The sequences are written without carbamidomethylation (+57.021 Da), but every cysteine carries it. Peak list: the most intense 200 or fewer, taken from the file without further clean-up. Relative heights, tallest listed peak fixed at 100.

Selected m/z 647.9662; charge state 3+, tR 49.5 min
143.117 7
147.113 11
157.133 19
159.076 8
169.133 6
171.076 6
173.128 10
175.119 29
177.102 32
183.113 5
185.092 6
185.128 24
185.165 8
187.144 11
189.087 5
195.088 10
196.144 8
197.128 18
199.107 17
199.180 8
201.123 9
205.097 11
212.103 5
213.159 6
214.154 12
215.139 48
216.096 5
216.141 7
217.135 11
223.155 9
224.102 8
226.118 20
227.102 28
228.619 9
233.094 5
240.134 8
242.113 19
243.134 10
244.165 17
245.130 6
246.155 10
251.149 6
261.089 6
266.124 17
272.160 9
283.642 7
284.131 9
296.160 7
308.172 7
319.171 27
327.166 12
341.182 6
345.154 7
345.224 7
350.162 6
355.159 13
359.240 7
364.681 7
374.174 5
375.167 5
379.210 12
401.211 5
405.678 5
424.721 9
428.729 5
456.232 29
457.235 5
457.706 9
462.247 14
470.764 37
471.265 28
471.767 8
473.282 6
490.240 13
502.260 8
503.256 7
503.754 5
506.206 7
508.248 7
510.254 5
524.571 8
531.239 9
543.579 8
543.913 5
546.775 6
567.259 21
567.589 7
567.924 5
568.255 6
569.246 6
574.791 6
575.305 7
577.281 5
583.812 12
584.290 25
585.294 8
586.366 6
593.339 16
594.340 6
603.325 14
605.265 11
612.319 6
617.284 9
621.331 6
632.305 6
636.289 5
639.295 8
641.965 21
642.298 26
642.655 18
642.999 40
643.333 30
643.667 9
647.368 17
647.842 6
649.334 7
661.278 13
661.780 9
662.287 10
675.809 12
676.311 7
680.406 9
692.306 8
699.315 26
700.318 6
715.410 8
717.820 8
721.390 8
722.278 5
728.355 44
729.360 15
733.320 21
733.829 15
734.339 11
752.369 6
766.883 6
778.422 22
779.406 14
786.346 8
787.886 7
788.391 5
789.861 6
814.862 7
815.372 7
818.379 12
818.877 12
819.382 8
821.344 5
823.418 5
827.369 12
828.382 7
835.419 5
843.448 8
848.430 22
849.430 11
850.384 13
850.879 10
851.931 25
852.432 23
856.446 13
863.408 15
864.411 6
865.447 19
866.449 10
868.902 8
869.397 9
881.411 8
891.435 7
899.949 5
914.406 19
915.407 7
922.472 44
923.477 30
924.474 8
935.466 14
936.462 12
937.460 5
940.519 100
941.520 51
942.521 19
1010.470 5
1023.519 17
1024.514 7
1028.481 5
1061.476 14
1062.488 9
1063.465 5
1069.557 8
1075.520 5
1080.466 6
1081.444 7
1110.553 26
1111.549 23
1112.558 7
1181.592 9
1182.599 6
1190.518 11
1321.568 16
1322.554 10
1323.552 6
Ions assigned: 175.119 y1, 215.139 a2, 216.141 a2 isotope, 228.619 y4^2, 243.134 b2, 266.124 AGH internal, 283.642 y5-H2O^2, 284.131 y5-NH3^2, 296.160 b3-H2O, 308.172 GHI internal, 319.171 y3, 350.162 y6^2, 374.174 IME internal, 379.210 IAGH internal, 405.678 y7-NH3^2, 456.232 y4, 457.235 y4 isotope, 457.706 y8^2, 490.240 b5-H2O, 508.248 b5, 531.239 y9^2, 543.579 y14^3, 543.913 y14^3 isotope, 567.259 y5-NH3, 584.290 y5, 585.294 y5 isotope, 593.339 a6, 594.340 a6 isotope, 603.325 b6-H2O, 621.331 b6, 641.965 prec-H2O^3, 642.298 prec-H2O^3 isotope, 661.278 y11^2, 661.780 y11^2 isotope, 662.287 y11^2 2nd isotope, 699.315 y6, 700.318 y6 isotope, 717.820 y12^2, 752.369 b7, 786.346 y13^2, 814.862 y14^2, 827.369 y7, 850.384 y15^2, 850.879 y15^2 isotope, 863.408 b8-H2O, 864.411 b8-H2O isotope, 881.411 b8, 914.406 y8, 915.407 y8 isotope, 1010.470 b9-H2O, 1028.481 b9, 1061.476 y9, 1062.488 y9 isotope, 1190.518 y10, 1321.568 y11
Leading candidate: EIAGHIMEFSQDQHGSR, 99%
PTMs: none | Elemental formula: C81H124N26O28S | Precursor mass error: -1.6 ppm | Cleavages seen: 14 of 16 | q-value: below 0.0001 | Protein match: Pumilio homolog 1 (PUM1, Q14671) | Taxon: Homo sapiens | Measured neutral mass: 1940.877 Da | Order not fixed by the main ion series: E1-I2, G15-S16
Apparently also in the isolation window: AGPEPQELQGIR/2 at m/z 647.84, with 226.118 b3, 345.224 y3, 355.159 b4, 473.282 y4, 586.366 y5, 715.410 y6, 940.519 y8, 1069.557 y9

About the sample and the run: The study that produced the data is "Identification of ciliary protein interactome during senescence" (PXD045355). The sample originates from Homo sapiens. Sample conditions: strain: RPTEC/TERT1; material: renal proximal tubular epithelial cells; genotype: APEX2 only; extract: streptavidin enrichment of biotinylated proteins. Proteins were subjected to digestion with trypsin. Instrument for these spectra: Q Exactive.